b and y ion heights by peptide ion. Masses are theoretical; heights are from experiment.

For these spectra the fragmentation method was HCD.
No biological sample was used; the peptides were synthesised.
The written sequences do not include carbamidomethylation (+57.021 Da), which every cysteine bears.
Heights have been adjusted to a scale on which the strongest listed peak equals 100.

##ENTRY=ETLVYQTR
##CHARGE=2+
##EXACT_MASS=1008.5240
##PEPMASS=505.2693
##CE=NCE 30
peak 567.289 100 [y4]
peak 666.357 43 [y5]
peak 779.441 25 [y6]
peak 404.225 17 [y3]
peak 231.098 7 [b2]
peak 276.167 7 [y2]
peak 344.182 5 [b3]
peak 175.119 4 [y1]
peak 880.489 2 [y7]
peak 284.148 1 [y4^2]
peak 333.682 1 [y5^2]
peak 390.224 1 [y6^2]
peak 443.250 1 [b4]

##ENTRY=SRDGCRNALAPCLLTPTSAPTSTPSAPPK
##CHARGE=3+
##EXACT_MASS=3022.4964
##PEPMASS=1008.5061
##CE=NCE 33
peak 341.218 100 [y3]
peak 1342.150 30 [b26^2]
peak 244.166 29 [y2]
peak 1021.499 24 [b19^2]
peak 843.414 17 [b15^2]
peak 1306.631 15 [b25^2]
peak 596.340 11 [y6]
peak 359.167 10 [b3]
peak 1214.589 9 [b23^2]
peak 792.890 8 [b14^2]
peak 412.255 7 [y4]
peak 1338.690 7 [y14]
peak 985.980 7 [b18^2]
peak 551.265 6 [b10^2]
peak 982.520 5 [y10]
peak 147.113 5 [y1]
peak 1164.065 5 [b22^2]
peak 942.464 4 [b17^2]
peak 736.348 4 [b13^2]
peak 244.140 3 [b2]
peak 1120.549 3 [b21^2]
peak 679.806 3 [b12^2]
peak 784.420 3 [y8]
peak 1140.589 3 [y12]
peak 515.746 2 [b9^2]

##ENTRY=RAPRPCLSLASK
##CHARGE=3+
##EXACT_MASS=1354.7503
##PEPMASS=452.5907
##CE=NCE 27
peak 561.814 100 [b10^2]
peak 605.330 96 [b11^2]
peak 526.295 38 [b9^2]
peak 147.113 25 [y1]
peak 234.145 22 [y2]
peak 469.753 11 [b8^2]
peak 241.153 7 [b4^2]
peak 305.182 4 [y3]
peak 564.813 4 [y10^2]
peak 438.236 4 [y8^2]
peak 875.466 4 [y8]
peak 505.298 3 [y5]
peak 600.332 3 [y11^2]
peak 618.382 3 [y6]
peak 228.146 2 [b2]
peak 481.299 1 [b4]
peak 418.266 1 [y4]
peak 778.413 1 [y7]
peak 369.695 1 [b6^2]

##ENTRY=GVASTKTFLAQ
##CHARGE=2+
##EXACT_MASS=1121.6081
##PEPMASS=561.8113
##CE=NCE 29
peak 147.076 100 [y1]
peak 976.546 96 [b10]
peak 157.097 67 [b2]
peak 905.509 55 [b9]
peak 792.425 33 [b8]
peak 228.134 27 [b3]
peak 218.114 24 [y2]
peak 966.525 21 [y9]
peak 895.488 15 [y8]
peak 544.309 12 [b6]
peak 808.456 10 [y7]
peak 453.258 10 [b9^2]
peak 488.777 9 [b10^2]
peak 315.166 9 [b4]
peak 707.409 8 [y6]
peak 645.357 7 [b7]
peak 416.214 6 [b5]
peak 396.716 4 [b8^2]
peak 331.198 2 [y3]

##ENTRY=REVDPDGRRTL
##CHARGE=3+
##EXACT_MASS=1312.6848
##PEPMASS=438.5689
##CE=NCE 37
peak 500.246 100 [b4]
peak 301.690 87 [y5^2]
peak 407.730 51 [y7^2]
peak 712.326 13 [b6]
peak 385.219 10 [b3]
peak 286.151 8 [b2]
peak 389.251 3 [y3]
peak 359.204 3 [y6^2]
peak 132.102 2 [y1]
peak 541.279 2 [b9^2]
peak 233.150 1 [y2]
peak 195.129 1 [y3^2]
peak 579.299 1 [y10^2]
peak 514.778 1 [y9^2]
peak 597.299 1 [b5]
peak 602.373 1 [y5]
peak 273.180 1 [y4^2]
peak 463.228 1 [b8^2]
peak 717.400 1 [y6]
peak 250.627 1 [b4^2]

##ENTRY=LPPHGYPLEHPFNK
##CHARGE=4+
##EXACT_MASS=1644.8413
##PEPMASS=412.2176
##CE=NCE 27
peak 511.593 100 [y13^3]
peak 505.277 88 [y4]
peak 446.891 66 [y11^3]
peak 491.261 52 [y8^2]
peak 479.242 48 [y12^3]
peak 321.672 21 [y5^2]
peak 261.156 19 [y2]
peak 253.142 19 [y4^2]
peak 669.833 18 [y11^2]
peak 147.113 16 [y1]
peak 211.144 14 [b2]
peak 771.378 13 [y6]
peak 408.224 12 [y3]
peak 762.393 12 [b7]
peak 642.336 12 [y5]
peak 601.304 11 [y10^2]
peak 327.843 9 [y8^3]
peak 981.515 8 [y8]
peak 718.359 7 [y12^2]
peak 884.462 6 [y7]
peak 381.700 5 [b7^2]
peak 665.341 5 [b6]
peak 386.193 4 [y6^2]
peak 223.132 4 [b4^2]
peak 382.198 3 [y9^3]
peak 442.735 3 [y7^2]
peak 1144.579 2 [y9]
peak 502.277 2 [b5]

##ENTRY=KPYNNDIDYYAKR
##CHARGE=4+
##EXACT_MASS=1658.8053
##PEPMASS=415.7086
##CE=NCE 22
peak 408.206 100 [y6^2]
peak 464.748 44 [y7^2]
peak 350.692 24 [y5^2]
peak 522.261 17 [y8^2]
peak 537.314 14 [y4]
peak 732.331 12 [b6]
peak 226.155 10 [b2]
peak 617.304 8 [b5]
peak 366.669 8 [b6^2]
peak 374.251 7 [y3]
peak 503.261 7 [b4]
peak 389.218 6 [b3]
peak 815.405 5 [y6]
peak 700.378 4 [y5]
peak 269.161 4 [y4^2]
peak 579.283 3 [y9^2]
peak 175.119 3 [y1]
peak 309.156 2 [b5^2]
peak 310.168 2 [y7^3]
peak 303.214 1 [y2]
peak 562.256 1 [b9^2]
peak 252.134 1 [b4^2]
peak 636.304 1 [y10^2]
peak 348.510 1 [y8^3]
peak 272.473 1 [y6^3]
peak 511.244 1 [y12^3]

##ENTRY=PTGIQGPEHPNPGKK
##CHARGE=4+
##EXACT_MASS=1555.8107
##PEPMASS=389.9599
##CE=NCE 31
peak 640.378 100 [y6]
peak 369.213 91 [b4]
peak 530.780 87 [y10^2]
peak 256.129 73 [b3]
peak 429.282 67 [y4]
peak 147.113 45 [y1]
peak 199.108 38 [b2]
peak 502.270 36 [y9^2]
peak 389.222 31 [y7^2]
peak 777.437 19 [y7]
peak 453.743 13 [y8^2]
peak 275.208 12 [y2]
peak 320.692 12 [y6^2]
peak 215.145 10 [y4^2]

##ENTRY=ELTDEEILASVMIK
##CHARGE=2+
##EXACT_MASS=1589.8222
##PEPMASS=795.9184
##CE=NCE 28
peak 761.459 100 [y7]
peak 648.375 87 [y6]
peak 1003.586 67 [y9]
peak 874.543 65 [y8]
peak 1348.703 47 [y12]
peak 577.338 45 [y5]
peak 1247.655 45 [y11]
peak 243.134 33 [b2]
peak 1132.628 32 [y10]
peak 391.237 31 [y3]
peak 147.113 27 [y1]
peak 588.251 18 [b5]
peak 717.294 15 [b6]
peak 830.378 8 [b7]
peak 260.197 8 [y2]
peak 490.306 7 [y4]
peak 1014.499 6 [b9]
peak 943.462 6 [b8]
peak 344.182 5 [b3]

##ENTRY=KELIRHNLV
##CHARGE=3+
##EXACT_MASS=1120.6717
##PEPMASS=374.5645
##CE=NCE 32
peak 446.262 100 [b7^2]
peak 389.240 79 [b6^2]
peak 118.086 76 [y1]
peak 640.414 18 [b5]
peak 891.516 15 [b7]
peak 231.170 14 [y2]
peak 751.457 11 [y6]
peak 432.774 10 [y7^2]
peak 777.473 10 [b6]
peak 371.229 10 [b3]
peak 502.804 9 [b8^2]
peak 258.145 8 [b2]
peak 484.313 6 [b4]

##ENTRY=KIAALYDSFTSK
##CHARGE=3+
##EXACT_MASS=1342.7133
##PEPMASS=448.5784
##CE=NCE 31
peak 497.345 100 [b5]
peak 684.320 89 [y6]
peak 569.293 56 [y5]
peak 384.261 47 [b4]
peak 335.193 43 [y3]
peak 234.145 31 [y2]
peak 482.261 27 [y4]
peak 147.113 24 [y1]
peak 847.383 23 [y7]
peak 660.408 9 [b6]
peak 242.186 9 [b2]
peak 775.435 9 [b7]
peak 313.223 6 [b3]
peak 424.195 3 [y7^2]
peak 285.150 2 [y5^2]
peak 342.664 2 [y6^2]

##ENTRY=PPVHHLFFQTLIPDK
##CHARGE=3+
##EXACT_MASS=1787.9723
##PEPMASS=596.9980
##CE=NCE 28
peak 359.193 100 [y3]
peak 341.195 36 [b6^2]
peak 414.729 32 [b7^2]
peak 602.817 30 [b10^2]
peak 552.293 27 [b9^2]
peak 568.299 26 [b5]
peak 686.408 26 [y6]
peak 284.653 23 [b5^2]
peak 846.467 20 [y14^2]
peak 659.359 17 [b11^2]
peak 961.535 17 [y8]
peak 472.277 16 [y4]
peak 681.383 14 [b6]
peak 828.452 14 [b7]
peak 814.467 13 [y7]
peak 488.264 13 [b8^2]
peak 1108.604 12 [y9]
peak 147.113 12 [y1]
peak 431.240 12 [b4]
peak 585.361 11 [y5]
peak 262.140 10 [y2]
peak 975.520 8 [b8]
peak 715.901 5 [b12^2]
peak 679.877 4 [y11^2]
peak 748.406 4 [y12^2]
peak 1221.688 4 [y10]
peak 481.271 2 [y8^2]
peak 797.941 2 [y13^2]
peak 611.348 2 [y10^2]
peak 554.805 2 [y9^2]
peak 1103.578 2 [b9]
peak 294.181 2 [b3]
peak 1317.710 2 [b11]
peak 1358.747 1 [y11]
peak 1204.626 1 [b10]
peak 195.113 1 [b2]
peak 821.941 1 [b14^2]
peak 343.708 1 [y6^2]

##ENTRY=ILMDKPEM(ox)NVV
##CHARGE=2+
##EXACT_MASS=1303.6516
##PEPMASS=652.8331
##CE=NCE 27
peak 227.175 100 [b2]
peak 1078.491 91 [y9]
peak 1088.511 41 [b9]
peak 544.759 27 [b9^2]
peak 947.450 19 [y8]
peak 974.469 16 [b8]
peak 594.294 15 [b10^2]
peak 704.328 14 [y6]
peak 1191.575 14 [y10]
peak 487.738 10 [b8^2]
peak 473.243 9 [b4]
peak 217.155 8 [y2]
peak 601.338 6 [b5]
peak 358.216 6 [b3]
peak 832.423 6 [y7]
peak 1187.580 5 [b10]
peak 827.433 5 [b7]
peak 118.086 3 [y1]

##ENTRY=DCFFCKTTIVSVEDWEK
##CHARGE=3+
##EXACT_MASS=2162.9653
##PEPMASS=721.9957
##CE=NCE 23
peak 892.405 100 [y7]
peak 991.473 58 [y8]
peak 706.304 38 [y5]
peak 805.373 32 [y6]
peak 1060.423 27 [b8]
peak 1173.507 25 [b9]
peak 496.240 23 [y8^2]
peak 944.961 22 [y15^2]
peak 587.257 19 [b9^2]
peak 276.065 16 [b2]
peak 871.427 14 [y14^2]
peak 636.791 11 [b10^2]
peak 1104.557 11 [y9]
peak 680.307 10 [b11^2]
peak 577.262 10 [y4]
peak 530.715 9 [b8^2]
peak 446.706 8 [y7^2]
peak 423.133 7 [b3]
peak 147.113 6 [y1]
peak 797.893 6 [y13^2]
peak 730.232 6 [b5]
peak 1272.575 3 [b10]
peak 552.782 3 [y9^2]
peak 403.190 2 [y6^2]
peak 462.235 2 [y3]
peak 1205.605 2 [y10]
peak 570.202 2 [b4]
peak 717.877 2 [y12^2]
peak 480.191 2 [b7^2]
peak 276.155 2 [y2]
peak 289.134 1 [y4^2]